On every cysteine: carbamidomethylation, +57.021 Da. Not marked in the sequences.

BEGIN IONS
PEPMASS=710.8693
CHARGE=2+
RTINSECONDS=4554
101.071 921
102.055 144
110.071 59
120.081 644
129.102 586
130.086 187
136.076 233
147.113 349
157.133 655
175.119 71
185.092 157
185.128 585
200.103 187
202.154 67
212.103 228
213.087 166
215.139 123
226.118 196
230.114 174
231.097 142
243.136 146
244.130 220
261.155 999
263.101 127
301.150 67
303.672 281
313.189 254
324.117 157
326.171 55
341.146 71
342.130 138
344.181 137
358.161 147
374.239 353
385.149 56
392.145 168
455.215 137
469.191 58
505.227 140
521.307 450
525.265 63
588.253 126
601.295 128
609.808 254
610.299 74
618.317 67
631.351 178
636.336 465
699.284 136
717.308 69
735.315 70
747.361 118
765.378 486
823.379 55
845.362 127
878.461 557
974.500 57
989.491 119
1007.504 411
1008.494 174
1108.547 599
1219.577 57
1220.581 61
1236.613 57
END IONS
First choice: LAQTELEDFINK - firm
Mods: none
Calculated monoisotopic mass: 1419.7246 Da
Error: -0.4 ppm
Intensity explained: 81%
Cleavages seen: 10 of 11
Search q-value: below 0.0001
Explained peaks:
  261.155 y2
  101.071 Q immonium
  157.133 a2
  120.081 F immonium
  1108.547 y9
  129.102 y1-H2O
  185.128 b2
  878.461 y7
  765.378 y6
  636.336 y5
  521.307 y4
  1007.504 y8
  374.239 y3
  147.113 y1
  313.189 b3
  609.808 y10-H2O^2
  212.103 int. QT-H2O
  244.130 y2-NH3
  130.086 y1-NH3
  200.103 int. AQ
  230.114 int. QT
  392.145 int. EDF
  213.087 int. TE-H2O
  358.161 int. LED
  243.136 int. EL
  102.055 E immonium
  231.097 int. TE
  505.227 int. LEDF
  344.181 int. TEL
  263.101 int. DF
  215.139 int. EL-CO
  989.491 y8-H2O
  747.361 y6-H2O
  610.299 y10-NH3^2
  301.150 int. AQT
  618.317 y5-H2O
  525.265 b5-H2O
  1220.581 y10-NH3 isotope
  1236.613 y10
  1219.577 y10-NH3
  326.171 int. TEL-H2O

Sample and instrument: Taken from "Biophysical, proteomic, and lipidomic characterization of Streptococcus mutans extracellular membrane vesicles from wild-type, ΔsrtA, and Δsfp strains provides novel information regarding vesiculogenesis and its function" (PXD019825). The sample is from Streptococcus mutans serotype C. Recorded for this sample: material: cytoplasmic membrane; medium: Terleckyj defined medium; genotype: wild type. The protease here was trypsin. The mass spectrometer used for acquisition was Q Exactive HF.